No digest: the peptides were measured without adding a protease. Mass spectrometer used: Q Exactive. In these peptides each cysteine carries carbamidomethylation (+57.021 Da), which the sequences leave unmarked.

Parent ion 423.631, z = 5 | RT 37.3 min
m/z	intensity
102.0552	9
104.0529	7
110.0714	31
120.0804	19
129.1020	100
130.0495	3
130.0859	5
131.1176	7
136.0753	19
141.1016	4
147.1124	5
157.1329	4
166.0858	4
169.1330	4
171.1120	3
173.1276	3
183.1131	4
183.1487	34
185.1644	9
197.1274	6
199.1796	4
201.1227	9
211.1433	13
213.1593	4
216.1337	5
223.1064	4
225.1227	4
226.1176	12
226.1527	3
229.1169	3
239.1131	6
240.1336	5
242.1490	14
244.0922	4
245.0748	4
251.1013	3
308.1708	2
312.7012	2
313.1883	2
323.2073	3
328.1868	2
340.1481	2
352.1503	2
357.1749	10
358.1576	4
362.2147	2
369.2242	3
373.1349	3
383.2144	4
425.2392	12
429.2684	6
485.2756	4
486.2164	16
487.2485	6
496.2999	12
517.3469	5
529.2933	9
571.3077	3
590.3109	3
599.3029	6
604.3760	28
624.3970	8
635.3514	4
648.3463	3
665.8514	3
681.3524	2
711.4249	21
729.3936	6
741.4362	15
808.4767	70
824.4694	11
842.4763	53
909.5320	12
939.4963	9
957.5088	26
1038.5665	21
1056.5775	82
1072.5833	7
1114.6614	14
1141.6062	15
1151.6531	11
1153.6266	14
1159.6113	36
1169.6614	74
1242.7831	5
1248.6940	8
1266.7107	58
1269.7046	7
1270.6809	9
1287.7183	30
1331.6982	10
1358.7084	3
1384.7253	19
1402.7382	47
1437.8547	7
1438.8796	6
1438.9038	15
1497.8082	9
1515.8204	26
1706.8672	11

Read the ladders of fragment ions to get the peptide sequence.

Neutral mass 2113.119 Da (precursor m/z 423.631, 5+).

y ladder (C-terminus first), start = water + proton (19.018):
y ion 383.2144: +364.1966 = unidentified residues
y ion 496.2999: +113.0855 = L/I
y ion 624.3970: +128.0971 = K
y ion 711.4249: +87.0279 = S
y ion 808.4767: +97.0518 = P
y ion 909.5320: +101.0553 = T
y ion 1072.5833: +163.0513 = Y
y ion 1159.6113: +87.0280 = S
y ion 1287.7183: +128.1070 = K
y ion 1402.7382: +115.0199 = D
y ion 1515.8204: +113.0822 = L/I
From the final y ion to the whole peptide (MH+): 598.31 = unidentified residues

Reading the b ions from the N-terminus, with a proton (1.007) as the start:
b2 242.1490: +241.1417 = a gap consistent with L/I + Q
b3 357.1749: +115.0259 = D
b4 486.2164: +129.0415 = E
b5 599.3029: +113.0865 = L/I

These singly charged ions give only part of the sequence: [241.1417 Da]DELLDKSYTPSKL[364.1966 Da]. L = Leu or Ile.

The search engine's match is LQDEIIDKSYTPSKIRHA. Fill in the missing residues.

241.1417 = LQ (calculated 241.143)
364.1966 = RHA (calculated 364.197)
Peptide mass: 2113.117 Da (calculated).

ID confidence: confident
Peak assignments:
102.0552: imm. E
110.0714: imm. H
136.0753: imm. Y
225.1227: b2-NH3
242.1490: b2
312.7012: y5++
313.1883: int. PSK
340.1481: b3-NH3
352.1503: int. SYT
357.1749: b3
358.1576: int. DEI
373.1349: int. QDE
383.2144: y3
486.2164: b4
496.2999: y4
571.3077: y10-H2O++
599.3029: b5
624.3970: y5
635.3514: y11-H2O++
711.4249: y6
808.4767: y7
909.5320: y8
1072.5833: y9
1141.6062: y10-H2O
1159.6113: y10
1269.7046: y11-H2O
1270.6809: y11-NH3
1287.7183: y11
1384.7253: y12-H2O
1402.7382: y12
1497.8082: y13-H2O
1515.8204: y13